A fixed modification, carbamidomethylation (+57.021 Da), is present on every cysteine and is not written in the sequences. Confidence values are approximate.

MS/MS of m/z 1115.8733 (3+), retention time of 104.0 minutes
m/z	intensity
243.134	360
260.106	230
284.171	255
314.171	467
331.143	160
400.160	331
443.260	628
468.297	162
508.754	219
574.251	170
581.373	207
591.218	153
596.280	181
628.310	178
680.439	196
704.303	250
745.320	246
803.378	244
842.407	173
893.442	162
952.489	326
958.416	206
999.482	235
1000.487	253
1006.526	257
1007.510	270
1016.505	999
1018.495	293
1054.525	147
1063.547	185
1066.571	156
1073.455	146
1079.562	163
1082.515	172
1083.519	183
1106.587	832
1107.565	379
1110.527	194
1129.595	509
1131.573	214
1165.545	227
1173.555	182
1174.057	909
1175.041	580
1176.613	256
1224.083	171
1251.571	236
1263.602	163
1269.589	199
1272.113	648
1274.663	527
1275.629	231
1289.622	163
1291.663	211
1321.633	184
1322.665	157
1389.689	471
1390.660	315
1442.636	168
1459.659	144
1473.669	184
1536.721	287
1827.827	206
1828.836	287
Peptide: IEAMQMVPVPSSTFGSFFDGDCYVVLAIHK
ID confidence: 90%
Mods: only the fixed ones
Molecular formula: C152H229N35O44S3
Calculated mass: 3344.5920 Da
Precursor mass error: +1.8 ppm
Intensity explained: 35%
Cleavages seen: 13 of 29
Species: Mus musculus
Measured neutral mass: 3344.598 Da
Order not shown by the fragments: I1-E2, M4-M6, P8-V9, P10-S16, G20-V24, A27-I28, H29-K30
What each peak is:
243.13 b2
284.17 y2
314.17 b3
331.14 internal AMQ
468.30 y4
581.37 y5
680.44 y6
704.30 b6
803.38 b7
842.41 y14(2+)
999.48 b9
1000.49 b9 iso1
1165.55 y21-NH3(2+)
1174.06 y21(2+)
1263.60 y23-NH3(2+)
1272.11 y23(2+)
1274.66 y11
1321.63 y24(2+)
1389.69 y12
1536.72 y13

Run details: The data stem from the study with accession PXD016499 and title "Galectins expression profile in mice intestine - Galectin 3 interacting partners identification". Sample source (organism): Mus musculus. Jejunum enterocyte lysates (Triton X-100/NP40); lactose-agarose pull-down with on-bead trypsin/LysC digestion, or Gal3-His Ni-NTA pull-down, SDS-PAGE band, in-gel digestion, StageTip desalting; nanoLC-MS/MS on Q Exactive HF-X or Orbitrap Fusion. The sample: strain: C57BL/6; material: jejunum enterocytes. Digestion: trypsin. The method of fragmentation was HCD.